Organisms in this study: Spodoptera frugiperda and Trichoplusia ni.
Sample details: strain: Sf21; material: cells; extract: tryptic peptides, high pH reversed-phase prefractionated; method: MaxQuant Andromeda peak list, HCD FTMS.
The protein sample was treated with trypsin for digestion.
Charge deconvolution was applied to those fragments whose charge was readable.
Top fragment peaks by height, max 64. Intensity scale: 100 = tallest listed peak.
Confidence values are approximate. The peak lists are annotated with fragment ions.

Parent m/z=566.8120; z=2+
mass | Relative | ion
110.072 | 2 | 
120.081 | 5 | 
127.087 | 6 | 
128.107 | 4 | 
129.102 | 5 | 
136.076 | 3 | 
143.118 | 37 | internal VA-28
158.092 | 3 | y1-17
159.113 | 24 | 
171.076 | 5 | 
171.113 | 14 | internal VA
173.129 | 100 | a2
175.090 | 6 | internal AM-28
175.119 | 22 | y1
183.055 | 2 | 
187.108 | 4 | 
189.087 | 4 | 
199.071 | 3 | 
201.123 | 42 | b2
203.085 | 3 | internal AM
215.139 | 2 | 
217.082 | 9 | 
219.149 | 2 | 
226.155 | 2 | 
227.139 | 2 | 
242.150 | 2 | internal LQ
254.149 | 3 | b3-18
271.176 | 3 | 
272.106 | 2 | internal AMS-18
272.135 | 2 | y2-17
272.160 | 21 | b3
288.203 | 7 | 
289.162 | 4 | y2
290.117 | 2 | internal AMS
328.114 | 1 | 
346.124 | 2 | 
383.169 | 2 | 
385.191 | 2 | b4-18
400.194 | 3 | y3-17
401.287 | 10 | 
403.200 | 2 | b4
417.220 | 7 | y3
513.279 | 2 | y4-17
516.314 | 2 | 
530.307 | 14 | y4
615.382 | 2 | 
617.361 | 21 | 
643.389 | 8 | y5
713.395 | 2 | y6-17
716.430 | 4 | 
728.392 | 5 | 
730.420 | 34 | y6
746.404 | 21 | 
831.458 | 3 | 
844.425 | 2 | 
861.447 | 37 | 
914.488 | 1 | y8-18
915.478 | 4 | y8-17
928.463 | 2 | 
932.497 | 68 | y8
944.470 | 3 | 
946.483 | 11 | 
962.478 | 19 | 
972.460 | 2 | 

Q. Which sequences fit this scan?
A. TVAMSLLQNR
Reliability: 99%
Alternatives: none close

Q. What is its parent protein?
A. 26S proteasome non-ATPase regulatory subunit 1 (LOC118267453, A0A2H1W0Q6, Spodoptera frugiperda), residues 181 to 190.

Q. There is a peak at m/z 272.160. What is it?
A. The ion b3 accounts for m/z 272.160: the first 3 residues (TVA), charge 1+.